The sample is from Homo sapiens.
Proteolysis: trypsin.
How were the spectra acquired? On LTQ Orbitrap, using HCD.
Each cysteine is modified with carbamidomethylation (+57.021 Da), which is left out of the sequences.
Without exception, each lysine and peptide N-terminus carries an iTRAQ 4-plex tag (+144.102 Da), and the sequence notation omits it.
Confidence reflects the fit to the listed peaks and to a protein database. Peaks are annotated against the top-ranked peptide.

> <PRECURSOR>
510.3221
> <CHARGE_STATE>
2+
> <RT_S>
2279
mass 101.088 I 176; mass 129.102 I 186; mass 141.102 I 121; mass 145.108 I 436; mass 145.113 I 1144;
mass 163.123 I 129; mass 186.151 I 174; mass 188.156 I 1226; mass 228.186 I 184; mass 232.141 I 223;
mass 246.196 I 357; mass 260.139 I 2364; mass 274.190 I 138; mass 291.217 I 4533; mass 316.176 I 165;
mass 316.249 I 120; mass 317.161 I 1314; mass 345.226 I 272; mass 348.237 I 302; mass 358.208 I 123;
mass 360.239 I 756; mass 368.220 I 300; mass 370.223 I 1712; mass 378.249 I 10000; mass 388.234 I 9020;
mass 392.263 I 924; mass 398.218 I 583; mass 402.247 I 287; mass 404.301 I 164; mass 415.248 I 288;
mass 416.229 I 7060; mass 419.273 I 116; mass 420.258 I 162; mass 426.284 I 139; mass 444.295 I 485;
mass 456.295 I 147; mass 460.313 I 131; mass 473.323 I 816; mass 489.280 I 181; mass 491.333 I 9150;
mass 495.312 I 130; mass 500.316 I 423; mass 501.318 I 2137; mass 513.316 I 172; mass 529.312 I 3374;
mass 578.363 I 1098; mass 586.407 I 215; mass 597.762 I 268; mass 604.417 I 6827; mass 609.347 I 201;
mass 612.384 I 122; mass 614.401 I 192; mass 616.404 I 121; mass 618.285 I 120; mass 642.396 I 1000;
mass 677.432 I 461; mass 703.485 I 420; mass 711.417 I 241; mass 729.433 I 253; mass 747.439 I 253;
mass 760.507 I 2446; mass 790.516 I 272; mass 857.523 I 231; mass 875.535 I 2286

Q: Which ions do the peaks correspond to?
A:
mz,ion
291.217,y_1
378.249,y_2
491.333,y_3
604.417,y_4
703.485,y_5
760.507,y_6
260.139,b_1
317.161,b_2
416.229,b_3
529.312,b_4
642.396,b_5
729.433,b_6
274.190,y_1-NH3
360.239,y_2-H2O
473.323,y_3-H2O
586.407,y_4-H2O
398.218,b_3-H2O
711.417,b_6-H2O
232.141,a_1
388.234,a_3
614.401,a_5
501.318,parent-H2O++

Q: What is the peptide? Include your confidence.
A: N(deam)GVILSK
Confidence: 99%

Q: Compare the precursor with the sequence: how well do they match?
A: m/z calculated: 510.3206. Resulting error: +3.0 ppm.

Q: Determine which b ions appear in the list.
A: b1, b2, b3, b4, b5 and b6.

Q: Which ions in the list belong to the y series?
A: y1, y2, y3, y4, y5 and y6.

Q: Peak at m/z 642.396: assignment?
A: The annotation at m/z 642.396 is b_5, which stands for the first 5 residues (NGVIL), charge 1+.